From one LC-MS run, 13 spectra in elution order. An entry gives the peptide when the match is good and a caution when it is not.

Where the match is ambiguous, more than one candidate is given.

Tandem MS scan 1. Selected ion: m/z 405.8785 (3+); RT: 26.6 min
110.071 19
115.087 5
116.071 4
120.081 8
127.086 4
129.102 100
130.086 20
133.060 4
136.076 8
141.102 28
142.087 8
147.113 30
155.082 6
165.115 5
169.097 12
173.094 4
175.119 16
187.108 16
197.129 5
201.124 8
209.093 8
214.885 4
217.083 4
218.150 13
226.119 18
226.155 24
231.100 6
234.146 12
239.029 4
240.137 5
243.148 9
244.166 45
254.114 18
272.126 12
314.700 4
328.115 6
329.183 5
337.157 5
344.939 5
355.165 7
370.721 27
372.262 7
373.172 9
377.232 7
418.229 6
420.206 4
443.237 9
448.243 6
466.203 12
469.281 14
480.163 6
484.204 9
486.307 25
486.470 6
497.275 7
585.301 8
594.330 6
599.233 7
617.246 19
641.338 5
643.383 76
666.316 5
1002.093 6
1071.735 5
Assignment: [Formyl]-KDTEDINKPK - strong
Calculated monoisotopic mass: 1214.6143 Da
Fragment annotation:
110.071 19 ?
115.087 5 ?
116.071 4 ?
120.081 8 ?
127.086 4 ?
129.102 100 a1+
130.086 20 y1-NH3+
133.060 4 ?
136.076 8 ?
141.102 28 ?
142.087 8 ?
147.113 30 y1+
155.082 6 ?
165.115 5 ?
169.097 12 ?
173.094 4 ?
175.119 16 ?
187.108 16 ?
197.129 5 ?
201.124 8 ?
209.093 8 ?
214.885 4 ?
217.083 4 ?
218.150 13 ?
226.119 18 ?
226.155 24 y2-H2O+
231.100 6 ?
234.146 12 ?
239.029 4 ?
240.137 5 ?
243.148 9 ?
244.166 45 y2+
254.114 18 b2-H2O+
272.126 12 b2+
314.700 4 ?
328.115 6 ?
329.183 5 ?
337.157 5 ?
344.939 5 ?
355.165 7 b3-H2O+
370.721 27 ?
372.262 7 y3+
373.172 9 b3+
377.232 7 ?
418.229 6 ?
420.206 4 ?
443.237 9 ?
448.243 6 ?
466.203 12 ?
469.281 14 y4-NH3+
480.163 6 ?
484.204 9 b4-H2O+
486.307 25 y4+
486.470 6 ?
497.275 7 ?
585.301 8 ?
594.330 6 ?
599.233 7 b5-H2O+
617.246 19 b5+
641.338 5 ?
643.383 76 ?
666.316 5 ?
1002.093 6 ?
1071.735 5 ?

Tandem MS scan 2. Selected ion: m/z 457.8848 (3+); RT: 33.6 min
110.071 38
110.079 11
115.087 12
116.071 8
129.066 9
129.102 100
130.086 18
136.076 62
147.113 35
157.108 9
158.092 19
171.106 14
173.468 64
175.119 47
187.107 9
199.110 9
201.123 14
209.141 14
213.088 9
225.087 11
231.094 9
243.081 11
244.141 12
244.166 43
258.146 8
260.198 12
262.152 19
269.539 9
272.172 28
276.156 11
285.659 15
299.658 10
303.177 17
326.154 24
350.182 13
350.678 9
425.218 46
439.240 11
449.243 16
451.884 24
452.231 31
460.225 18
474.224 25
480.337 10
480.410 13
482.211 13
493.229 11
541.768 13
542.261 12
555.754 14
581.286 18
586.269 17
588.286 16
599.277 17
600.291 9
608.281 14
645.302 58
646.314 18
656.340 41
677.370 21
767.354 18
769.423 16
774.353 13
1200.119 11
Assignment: [Formyl]-RRQEEGYYSR - moderate
Fragment annotation:
110.071 38 ?
110.079 11 ?
115.087 12 ?
116.071 8 ?
129.066 9 ?
129.102 100 ?
130.086 18 ?
136.076 62 Imm-Y
147.113 35 ?
157.108 9 a1+
158.092 19 y1-NH3+
171.106 14 b2++
173.468 64 ?
175.119 47 y1+
187.107 9 ?
199.110 9 ?
201.123 14 ?
209.141 14 ?
213.088 9 ?
225.087 11 ?
231.094 9 ?
243.081 11 ?
244.141 12 y2-H2O+
244.166 43 ?
258.146 8 ?
260.198 12 ?
262.152 19 y2+
269.539 9 ?
272.172 28 ?
276.156 11 ?
285.659 15 ?
299.658 10 b4++
303.177 17 ?
326.154 24 ?
350.182 13 ?
350.678 9 ?
425.218 46 y3+
439.240 11 ?
449.243 16 ?
451.884 24 precursor-H2O+++
452.231 31 b3-NH3+
460.225 18 ?
474.224 25 b7++
480.337 10 ?
480.410 13 ?
482.211 13 ?
493.229 11 ?
541.768 13 ?
542.261 12 ?
555.754 14 b8++
581.286 18 b4-NH3+
586.269 17 ?
588.286 16 y4+
599.277 17 b9++
600.291 9 ?
608.281 14 ?
645.302 58 y5+
646.314 18 ?
656.340 41 ?
677.370 21 ?
767.354 18 b6-NH3+
769.423 16 ?
774.353 13 y6+
1200.119 11 ?

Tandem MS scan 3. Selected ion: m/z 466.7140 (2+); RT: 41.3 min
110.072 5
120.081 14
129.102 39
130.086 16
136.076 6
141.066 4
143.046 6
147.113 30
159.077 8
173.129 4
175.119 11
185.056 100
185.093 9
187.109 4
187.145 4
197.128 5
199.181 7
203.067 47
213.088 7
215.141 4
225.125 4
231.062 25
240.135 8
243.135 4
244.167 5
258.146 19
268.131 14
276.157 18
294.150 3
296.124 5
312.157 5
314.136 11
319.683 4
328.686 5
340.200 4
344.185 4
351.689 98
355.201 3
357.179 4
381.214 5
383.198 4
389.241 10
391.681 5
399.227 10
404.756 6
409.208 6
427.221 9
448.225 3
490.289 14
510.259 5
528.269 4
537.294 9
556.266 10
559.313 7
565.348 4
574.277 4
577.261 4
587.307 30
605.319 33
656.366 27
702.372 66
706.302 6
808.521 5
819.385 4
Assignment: DDPS[Formyl]TIEK - strong
Calculated monoisotopic mass: 931.4135 Da
Fragment annotation:
110.072 5 ?
120.081 14 ?
129.102 39 y1-H2O+
130.086 16 y1-NH3+
136.076 6 ?
141.066 4 ?
143.046 6 ?
147.113 30 y1+
159.077 8 ?
173.129 4 ?
175.119 11 ?
185.056 100 ?
185.093 9 DP-CO internal
187.109 4 ?
187.145 4 TI-CO internal
197.128 5 TI-H2O internal
199.181 7 ?
203.067 47 a2+
213.088 7 DP internal
215.141 4 TI internal
225.125 4 IE-H2O internal
231.062 25 b2+
240.135 8 ?
243.135 4 IE internal
244.167 5 ?
258.146 19 y2-H2O+
268.131 14 ?
276.157 18 y2+
294.150 3 ?
296.124 5 PS[Formyl]T-H2O internal
312.157 5 ?
314.136 11 PS[Formyl]T internal
319.683 4 ?
328.686 5 ?
340.200 4 ?
344.185 4 TIE internal
351.689 98 y6++
355.201 3 ?
357.179 4 ?
381.214 5 ?
383.198 4 ?
389.241 10 y3+
391.681 5 ?
399.227 10 ?
404.756 6 ?
409.208 6 y7++
427.221 9 PS[Formyl]TI internal
448.225 3 ?
490.289 14 y4+
510.259 5 ?
528.269 4 ?
537.294 9 ?
556.266 10 PS[Formyl]TIE internal
559.313 7 ?
565.348 4 ?
574.277 4 ?
577.261 4 ?
587.307 30 y5-H2O+
605.319 33 y5+
656.366 27 ?
702.372 66 y6+
706.302 6 ?
808.521 5 ?
819.385 4 ?

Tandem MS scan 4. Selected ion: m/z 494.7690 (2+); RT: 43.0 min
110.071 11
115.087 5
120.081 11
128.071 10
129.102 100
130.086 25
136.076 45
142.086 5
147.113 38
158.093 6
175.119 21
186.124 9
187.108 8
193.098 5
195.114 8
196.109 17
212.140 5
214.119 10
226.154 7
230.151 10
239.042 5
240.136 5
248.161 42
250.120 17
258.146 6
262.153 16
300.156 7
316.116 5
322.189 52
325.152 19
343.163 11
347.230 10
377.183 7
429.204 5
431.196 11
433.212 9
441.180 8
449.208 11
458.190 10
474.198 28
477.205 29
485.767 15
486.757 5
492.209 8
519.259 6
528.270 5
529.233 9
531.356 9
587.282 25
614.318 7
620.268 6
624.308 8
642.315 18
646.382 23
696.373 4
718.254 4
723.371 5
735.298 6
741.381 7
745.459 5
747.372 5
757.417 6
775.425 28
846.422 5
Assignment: [Formyl]-GKEDALVTK - strong
Calculated monoisotopic mass: 987.5237 Da
Fragment annotation:
110.071 11 ?
115.087 5 ?
120.081 11 ?
128.071 10 ?
129.102 100 y1-H2O+
130.086 25 y1-NH3+
136.076 45 ?
142.086 5 ?
147.113 38 y1+
158.093 6 ?
175.119 21 ?
186.124 9 a2+
187.108 8 ?
193.098 5 ?
195.114 8 ?
196.109 17 b2-H2O+
212.140 5 ?
214.119 10 b2+
226.154 7 ?
230.151 10 y2-H2O+
239.042 5 ?
240.136 5 ?
248.161 42 y2+
250.120 17 ?
258.146 6 ?
262.153 16 ?
300.156 7 DAL internal
316.116 5 EDA internal
322.189 52 ?
325.152 19 b3-H2O+
343.163 11 b3+
347.230 10 y3+
377.183 7 ?
429.204 5 ?
431.196 11 ?
433.212 9 ?
441.180 8 ?
449.208 11 ?
458.190 10 b4+
474.198 28 ?
477.205 29 ?
485.767 15 precursor-H2O++
486.757 5 ?
492.209 8 ?
519.259 6 ?
528.270 5 ?
529.233 9 b5+
531.356 9 y5+
587.282 25 ?
614.318 7 a6+
620.268 6 ?
624.308 8 b6-H2O+
642.315 18 b6+
646.382 23 y6+
696.373 4 ?
718.254 4 ?
723.371 5 b7-H2O+
735.298 6 ?
741.381 7 b7+
745.459 5 ?
747.372 5 ?
757.417 6 y7-H2O+
775.425 28 y7+
846.422 5 ?

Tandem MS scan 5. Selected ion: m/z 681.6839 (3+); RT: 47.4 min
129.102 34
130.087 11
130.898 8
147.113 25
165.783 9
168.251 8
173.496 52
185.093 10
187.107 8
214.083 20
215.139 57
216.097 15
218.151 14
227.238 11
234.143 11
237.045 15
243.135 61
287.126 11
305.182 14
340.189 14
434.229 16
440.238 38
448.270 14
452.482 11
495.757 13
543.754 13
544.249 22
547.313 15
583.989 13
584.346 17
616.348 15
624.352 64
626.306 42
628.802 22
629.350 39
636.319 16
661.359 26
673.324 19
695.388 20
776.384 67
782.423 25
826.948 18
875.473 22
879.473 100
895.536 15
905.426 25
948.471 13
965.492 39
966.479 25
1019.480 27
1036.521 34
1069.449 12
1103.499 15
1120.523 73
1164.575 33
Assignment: [Formyl]-GQQQRPLEAQPSAPGHSVK - moderate
Fragment annotation:
129.102 34 y1-H2O+
130.087 11 y1-NH3+
130.898 8 ?
147.113 25 y1+
165.783 9 ?
168.251 8 ?
173.496 52 ?
185.093 10 ?
187.107 8 ?
214.083 20 b2+
215.139 57 ?
216.097 15 ?
218.151 14 ?
227.238 11 ?
234.143 11 ?
237.045 15 ?
243.135 61 ?
287.126 11 ?
305.182 14 ?
340.189 14 PLE internal
434.229 16 ?
440.238 38 y9++
448.270 14 ?
452.482 11 ?
495.757 13 y10-NH3++
543.754 13 ?
544.249 22 ?
547.313 15 ?
583.989 13 ?
584.346 17 ?
616.348 15 ?
624.352 64 y6+
626.306 42 b5+
628.802 22 ?
629.350 39 ?
636.319 16 ?
661.359 26 ?
673.324 19 ?
695.388 20 y7+
776.384 67 ?
782.423 25 y8+
826.948 18 ?
875.473 22 ?
879.473 100 y9+
895.536 15 ?
905.426 25 ?
948.471 13 b8-NH3+
965.492 39 b8+
966.479 25 ?
1019.480 27 b9-NH3+
1036.521 34 b9+
1069.449 12 ?
1103.499 15 ?
1120.523 73 ?
1164.575 33 b10+

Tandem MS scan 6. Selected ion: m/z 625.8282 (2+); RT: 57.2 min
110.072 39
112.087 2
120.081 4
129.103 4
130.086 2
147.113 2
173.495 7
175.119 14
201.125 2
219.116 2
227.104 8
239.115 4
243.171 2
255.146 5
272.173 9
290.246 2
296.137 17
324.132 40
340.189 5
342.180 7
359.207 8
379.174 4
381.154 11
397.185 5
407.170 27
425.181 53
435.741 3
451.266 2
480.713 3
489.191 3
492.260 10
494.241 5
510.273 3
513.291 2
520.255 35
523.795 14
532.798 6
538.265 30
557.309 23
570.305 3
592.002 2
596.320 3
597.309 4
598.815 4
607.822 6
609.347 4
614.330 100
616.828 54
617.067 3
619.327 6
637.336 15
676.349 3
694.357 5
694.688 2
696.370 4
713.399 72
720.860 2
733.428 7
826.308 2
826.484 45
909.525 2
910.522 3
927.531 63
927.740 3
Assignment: [Formyl]-SAHTLVGPTPSR - strong
Calculated monoisotopic mass: 1249.6415 Da
Fragment annotation:
110.072 39 Imm-H
112.087 2 Imm-R-NH3
120.081 4 ?
129.103 4 ?
130.086 2 ?
147.113 2 ?
173.495 7 ?
175.119 14 y1+
201.125 2 ?
219.116 2 ?
227.104 8 ?
239.115 4 HT internal
243.171 2 ?
255.146 5 ?
272.173 9 ?
290.246 2 ?
296.137 17 a3+
324.132 40 b3+
340.189 5 ?
342.180 7 y3-NH3+
359.207 8 y3+
379.174 4 ?
381.154 11 ?
397.185 5 a4+
407.170 27 b4-H2O+
425.181 53 b4+
435.741 3 ?
451.266 2 HTLV internal
480.713 3 ?
489.191 3 ?
492.260 10 ?
494.241 5 ?
510.273 3 a5+
513.291 2 ?
520.255 35 b5-H2O+
523.795 14 y10-H2O++
532.798 6 y10++
538.265 30 b5+
557.309 23 y5+
570.305 3 ?
592.002 2 ?
596.320 3 y6-H2O+
597.309 4 y6-NH3+
598.815 4 ?
607.822 6 ?
609.347 4 ?
614.330 100 y6+
616.828 54 precursor-H2O++
617.067 3 ?
619.327 6 b6-H2O+
637.336 15 b6+
676.349 3 b7-H2O+
694.357 5 b7+
694.688 2 ?
696.370 4 y7-NH3+
713.399 72 y7+
720.860 2 ?
733.428 7 ?
826.308 2 ?
826.484 45 y8+
909.525 2 y9-H2O+
910.522 3 ?
927.531 63 y9+
927.740 3 ?

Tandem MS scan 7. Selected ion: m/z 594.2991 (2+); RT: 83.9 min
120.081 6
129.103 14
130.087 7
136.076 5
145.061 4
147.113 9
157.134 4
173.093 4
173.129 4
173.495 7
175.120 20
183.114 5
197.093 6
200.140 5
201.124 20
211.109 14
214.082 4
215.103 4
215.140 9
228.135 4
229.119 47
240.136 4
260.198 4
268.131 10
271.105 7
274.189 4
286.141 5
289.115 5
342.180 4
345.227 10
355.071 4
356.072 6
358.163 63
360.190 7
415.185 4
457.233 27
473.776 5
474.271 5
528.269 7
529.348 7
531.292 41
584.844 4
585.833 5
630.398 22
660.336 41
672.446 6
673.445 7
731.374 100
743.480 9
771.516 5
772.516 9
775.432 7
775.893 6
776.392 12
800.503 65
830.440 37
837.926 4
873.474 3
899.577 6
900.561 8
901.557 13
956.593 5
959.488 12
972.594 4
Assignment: [Formyl]-TVEVAEGEAVR - strong
Calculated monoisotopic mass: 1186.5830 Da
Fragment annotation:
120.081 6 ?
129.103 14 ?
130.087 7 ?
136.076 5 ?
145.061 4 ?
147.113 9 ?
157.134 4 ?
173.093 4 ?
173.129 4 ?
173.495 7 ?
175.120 20 y1+
183.114 5 ?
197.093 6 ?
200.140 5 ?
201.124 20 a2+
211.109 14 b2-H2O+
214.082 4 ?
215.103 4 ?
215.140 9 ?
228.135 4 ?
229.119 47 b2+
240.136 4 ?
260.198 4 ?
268.131 10 ?
271.105 7 ?
274.189 4 y2+
286.141 5 ?
289.115 5 ?
342.180 4 ?
345.227 10 y3+
355.071 4 ?
356.072 6 ?
358.163 63 b3+
360.190 7 ?
415.185 4 ?
457.233 27 b4+
473.776 5 ?
474.271 5 y4+
528.269 7 b5+
529.348 7 ?
531.292 41 y5+
584.844 4 ?
585.833 5 ?
630.398 22 ?
660.336 41 y6+
672.446 6 ?
673.445 7 ?
731.374 100 y7+
743.480 9 ?
771.516 5 ?
772.516 9 ?
775.432 7 ?
775.893 6 ?
776.392 12 ?
800.503 65 ?
830.440 37 y8+
837.926 4 ?
873.474 3 ?
899.577 6 ?
900.561 8 ?
901.557 13 ?
956.593 5 ?
959.488 12 y9+
972.594 4 ?

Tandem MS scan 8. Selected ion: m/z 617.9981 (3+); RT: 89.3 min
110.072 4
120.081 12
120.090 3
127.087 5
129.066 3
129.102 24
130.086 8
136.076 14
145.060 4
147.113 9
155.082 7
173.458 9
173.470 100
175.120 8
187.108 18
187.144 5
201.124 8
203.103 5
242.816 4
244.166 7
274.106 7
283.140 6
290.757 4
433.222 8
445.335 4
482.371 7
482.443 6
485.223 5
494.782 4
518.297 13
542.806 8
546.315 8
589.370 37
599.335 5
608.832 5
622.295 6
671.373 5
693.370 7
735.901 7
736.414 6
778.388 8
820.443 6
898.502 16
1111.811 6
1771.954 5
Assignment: GPQVSGELK[Carboxymethyl]GPGVDVNLK - weak
Fragment annotation:
110.072 4 ?
120.081 12 ?
120.090 3 ?
127.087 5 a2+
129.066 3 ?
129.102 24 y1-H2O+
130.086 8 y1-NH3+
136.076 14 ?
145.060 4 ?
147.113 9 y1+
155.082 7 b2+
173.458 9 ?
173.470 100 ?
175.120 8 ?
187.108 18 ?
187.144 5 ?
201.124 8 ?
203.103 5 ?
242.816 4 ?
244.166 7 ?
274.106 7 ?
283.140 6 b3+
290.757 4 ?
433.222 8 ?
445.335 4 ?
482.371 7 ?
482.443 6 ?
485.223 5 ?
494.782 4 ?
518.297 13 ?
542.806 8 y10++
546.315 8 ?
589.370 37 ?
599.335 5 ?
608.832 5 ?
622.295 6 ?
671.373 5 ?
693.370 7 ?
735.901 7 y14++
736.414 6 ?
778.388 8 ?
820.443 6 ?
898.502 16 y9+
1111.811 6 ?
1771.954 5 ?

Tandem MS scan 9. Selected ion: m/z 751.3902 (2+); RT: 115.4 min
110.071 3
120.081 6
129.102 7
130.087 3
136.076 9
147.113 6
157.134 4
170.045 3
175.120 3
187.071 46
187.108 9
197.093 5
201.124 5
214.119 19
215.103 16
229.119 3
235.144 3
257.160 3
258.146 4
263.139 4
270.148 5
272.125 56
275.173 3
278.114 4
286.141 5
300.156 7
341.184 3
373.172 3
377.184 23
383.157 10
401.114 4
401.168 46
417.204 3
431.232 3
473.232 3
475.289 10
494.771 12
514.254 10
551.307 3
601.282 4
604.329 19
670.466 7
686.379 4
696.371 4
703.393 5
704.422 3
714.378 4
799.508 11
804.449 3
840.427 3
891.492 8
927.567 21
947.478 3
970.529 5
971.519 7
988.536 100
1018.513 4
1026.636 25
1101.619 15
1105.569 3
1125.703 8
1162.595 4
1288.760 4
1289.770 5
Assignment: [Formyl]-SVGELPSTVESLQK - strong
Calculated monoisotopic mass: 1500.7672 Da
Fragment annotation:
110.071 3 ?
120.081 6 ?
129.102 7 y1-H2O+
130.087 3 y1-NH3+
136.076 9 ?
147.113 6 y1+
157.134 4 ?
170.045 3 ?
175.120 3 ?
187.071 46 GE internal
187.108 9 a2+
197.093 5 b2-H2O+
201.124 5 TV internal
214.119 19 ?
215.103 16 b2+
229.119 3 VE internal
235.144 3 ?
257.160 3 y2-H2O+
258.146 4 y2-NH3+
263.139 4 ?
270.148 5 ?
272.125 56 b3+
275.173 3 y2+
278.114 4 ?
286.141 5 VGE internal
300.156 7 GEL internal
341.184 3 ?
373.172 3 a4+
377.184 23 ?
383.157 10 b4-H2O+
401.114 4 ?
401.168 46 b4+
417.204 3 ?
431.232 3 ?
473.232 3 ?
475.289 10 y4+
494.771 12 y9++
514.254 10 b5+
551.307 3 ?
601.282 4 PSTVES internal
604.329 19 y5+
670.466 7 ?
686.379 4 y6-NH3+
696.371 4 ?
703.393 5 ?
704.422 3 ?
714.378 4 ?
799.508 11 ?
804.449 3 y7+
840.427 3 ?
891.492 8 ?
927.567 21 ?
947.478 3 ?
970.529 5 y9-H2O+
971.519 7 ?
988.536 100 y9+
1018.513 4 ?
1026.636 25 ?
1101.619 15 y10+
1105.569 3 ?
1125.703 8 ?
1162.595 4 ?
1288.760 4 ?
1289.770 5 ?

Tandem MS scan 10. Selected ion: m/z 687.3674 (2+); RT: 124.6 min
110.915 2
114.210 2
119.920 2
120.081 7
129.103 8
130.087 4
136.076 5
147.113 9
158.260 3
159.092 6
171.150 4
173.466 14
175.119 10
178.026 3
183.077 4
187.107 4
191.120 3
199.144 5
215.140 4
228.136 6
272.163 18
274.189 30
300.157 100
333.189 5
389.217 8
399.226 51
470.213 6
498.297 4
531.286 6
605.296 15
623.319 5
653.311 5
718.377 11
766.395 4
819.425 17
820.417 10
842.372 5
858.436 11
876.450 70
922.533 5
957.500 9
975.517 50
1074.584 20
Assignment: [Formyl]-TAVVVGTITDDVR - strong
Calculated monoisotopic mass: 1372.7198 Da
Fragment annotation:
110.915 2 ?
114.210 2 ?
119.920 2 ?
120.081 7 ?
129.103 8 ?
130.087 4 ?
136.076 5 ?
147.113 9 ?
158.260 3 ?
159.092 6 ?
171.150 4 VV-CO internal
173.466 14 ?
175.119 10 y1+
178.026 3 ?
183.077 4 b2-H2O+
187.107 4 ?
191.120 3 ?
199.144 5 VV internal
215.140 4 TI internal
228.136 6 ?
272.163 18 a3+
274.189 30 y2+
300.157 100 b3+
333.189 5 ?
389.217 8 y3+
399.226 51 b4+
470.213 6 ?
498.297 4 b5+
531.286 6 ?
605.296 15 y5+
623.319 5 ?
653.311 5 ?
718.377 11 y6+
766.395 4 ?
819.425 17 y7+
820.417 10 ?
842.372 5 ?
858.436 11 y8-H2O+
876.450 70 y8+
922.533 5 ?
957.500 9 y9-H2O+
975.517 50 y9+
1074.584 20 y10+

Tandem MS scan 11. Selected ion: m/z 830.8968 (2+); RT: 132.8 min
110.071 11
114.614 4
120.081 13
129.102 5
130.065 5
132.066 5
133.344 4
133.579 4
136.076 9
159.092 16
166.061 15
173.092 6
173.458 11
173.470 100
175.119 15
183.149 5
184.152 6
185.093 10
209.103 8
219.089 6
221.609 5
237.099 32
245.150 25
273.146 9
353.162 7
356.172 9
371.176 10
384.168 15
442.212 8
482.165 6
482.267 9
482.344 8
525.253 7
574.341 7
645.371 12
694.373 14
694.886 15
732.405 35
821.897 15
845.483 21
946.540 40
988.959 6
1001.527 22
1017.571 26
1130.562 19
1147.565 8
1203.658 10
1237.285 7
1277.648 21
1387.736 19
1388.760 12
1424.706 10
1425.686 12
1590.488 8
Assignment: [Formyl]-HAFFEGLNWENIR - strong
Calculated monoisotopic mass: 1659.7794 Da
Fragment annotation:
110.071 11 Imm-H
114.614 4 ?
120.081 13 Imm-F
129.102 5 ?
130.065 5 ?
132.066 5 ?
133.344 4 ?
133.579 4 ?
136.076 9 ?
159.092 16 Imm-W
166.061 15 b1+
173.092 6 ?
173.458 11 ?
173.470 100 ?
175.119 15 y1+
183.149 5 ?
184.152 6 ?
185.093 10 ?
209.103 8 a2+
219.089 6 b2-H2O+
221.609 5 ?
237.099 32 b2+
245.150 25 ?
273.146 9 ?
353.162 7 ?
356.172 9 a3+
371.176 10 ?
384.168 15 b3+
442.212 8 ?
482.165 6 ?
482.267 9 ?
482.344 8 ?
525.253 7 ?
574.341 7 ?
645.371 12 ?
694.373 14 ?
694.886 15 ?
732.405 35 ?
821.897 15 precursor-H2O++
845.483 21 ?
946.540 40 ?
988.959 6 ?
1001.527 22 y8+
1017.571 26 ?
1130.562 19 y9+
1147.565 8 ?
1203.658 10 ?
1237.285 7 ?
1277.648 21 y10+
1387.736 19 ?
1388.760 12 ?
1424.706 10 y11+
1425.686 12 ?
1590.488 8 ?

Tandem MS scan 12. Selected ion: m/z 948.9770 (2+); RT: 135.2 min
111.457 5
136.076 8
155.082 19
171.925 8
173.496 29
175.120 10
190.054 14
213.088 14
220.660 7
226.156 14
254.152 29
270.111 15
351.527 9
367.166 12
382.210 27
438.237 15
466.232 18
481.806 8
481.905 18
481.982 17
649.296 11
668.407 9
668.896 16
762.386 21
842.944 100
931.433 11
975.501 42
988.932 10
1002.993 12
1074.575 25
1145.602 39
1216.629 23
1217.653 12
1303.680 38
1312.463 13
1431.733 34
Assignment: PDPGVQSAAVNVIC[Carboxymethyl]ELAR - very strong
Calculated monoisotopic mass: 1895.9411 Da
Fragment annotation:
111.457 5 ?
136.076 8 ?
155.082 19 PG internal
171.925 8 ?
173.496 29 ?
175.120 10 y1+
190.054 14 ?
213.088 14 b2+
220.660 7 ?
226.156 14 ?
254.152 29 PGV internal
270.111 15 DPG internal
351.527 9 ?
367.166 12 b4+
382.210 27 PGVQ internal
438.237 15 a5+
466.232 18 b5+
481.806 8 ?
481.905 18 ?
481.982 17 ?
649.296 11 y5+
668.407 9 ?
668.896 16 ?
762.386 21 y6+
842.944 100 y16++
931.433 11 ?
975.501 42 y8+
988.932 10 ?
1002.993 12 ?
1074.575 25 y9+
1145.602 39 y10+
1216.629 23 y11+
1217.653 12 ?
1303.680 38 y12+
1312.463 13 ?
1431.733 34 y13+

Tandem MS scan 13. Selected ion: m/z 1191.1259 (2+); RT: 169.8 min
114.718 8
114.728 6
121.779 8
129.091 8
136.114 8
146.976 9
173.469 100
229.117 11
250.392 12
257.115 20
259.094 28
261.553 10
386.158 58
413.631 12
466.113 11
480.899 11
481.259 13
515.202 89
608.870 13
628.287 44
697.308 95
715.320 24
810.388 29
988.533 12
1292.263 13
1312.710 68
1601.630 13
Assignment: [Formyl]-EVEEISLLQPQVEESVLNLGK - weak
Fragment annotation:
114.718 8 ?
114.728 6 ?
121.779 8 ?
129.091 8 ?
136.114 8 ?
146.976 9 ?
173.469 100 ?
229.117 11 a2+
250.392 12 ?
257.115 20 b2+
259.094 28 EE internal
261.553 10 ?
386.158 58 b3+
413.631 12 ?
466.113 11 ?
480.899 11 ?
481.259 13 ?
515.202 89 b4+
608.870 13 ?
628.287 44 b5+
697.308 95 b6-H2O+
715.320 24 b6+
810.388 29 b7-H2O+
988.533 12 y9+
1292.263 13 ?
1312.710 68 y12+
1601.630 13 ?

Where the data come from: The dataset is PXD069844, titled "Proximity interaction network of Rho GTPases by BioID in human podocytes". This sample is of Homo sapiens origin. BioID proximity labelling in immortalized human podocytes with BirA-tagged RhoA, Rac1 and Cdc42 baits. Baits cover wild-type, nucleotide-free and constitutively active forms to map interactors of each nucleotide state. Sample conditions: material: immortalized podocytes, streptavidin pulldown; treatment: BioID bait Cdc42; genotype: wild type. The digest was prepared with trypsin. Spectra were acquired on Orbitrap Fusion.